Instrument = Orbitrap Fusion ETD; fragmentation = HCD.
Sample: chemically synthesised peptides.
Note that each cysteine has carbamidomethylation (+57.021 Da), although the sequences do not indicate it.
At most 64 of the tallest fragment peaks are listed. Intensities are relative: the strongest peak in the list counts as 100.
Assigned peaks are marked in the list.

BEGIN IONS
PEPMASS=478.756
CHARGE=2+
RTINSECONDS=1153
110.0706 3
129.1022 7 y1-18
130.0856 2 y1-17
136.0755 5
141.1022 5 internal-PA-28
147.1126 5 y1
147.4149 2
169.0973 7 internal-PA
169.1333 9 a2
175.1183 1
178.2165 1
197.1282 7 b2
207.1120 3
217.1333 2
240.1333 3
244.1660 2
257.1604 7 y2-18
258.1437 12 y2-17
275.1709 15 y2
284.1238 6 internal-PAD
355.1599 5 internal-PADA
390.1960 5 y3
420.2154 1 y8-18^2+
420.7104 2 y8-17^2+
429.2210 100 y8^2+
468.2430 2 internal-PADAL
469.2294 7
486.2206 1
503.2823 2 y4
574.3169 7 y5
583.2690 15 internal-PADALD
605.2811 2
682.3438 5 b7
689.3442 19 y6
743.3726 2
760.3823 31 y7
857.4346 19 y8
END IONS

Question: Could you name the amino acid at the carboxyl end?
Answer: The residue is lysine (K).

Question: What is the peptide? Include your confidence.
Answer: VPADALDQK
Probability: 99%

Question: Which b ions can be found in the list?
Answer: b2 and b7.

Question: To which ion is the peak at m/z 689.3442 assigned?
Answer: m/z 689.3442 is identified as y6, representing the last 6 residues (DALDQK), charge 1+.

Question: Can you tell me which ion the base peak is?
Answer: The ion observed at m/z 429.2210 is y8^2+. It represents the last 8 residues (PADALDQK), charge 2+.

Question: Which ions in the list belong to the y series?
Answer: y1, y2, y3, y4, y5, y6, y7 and y8.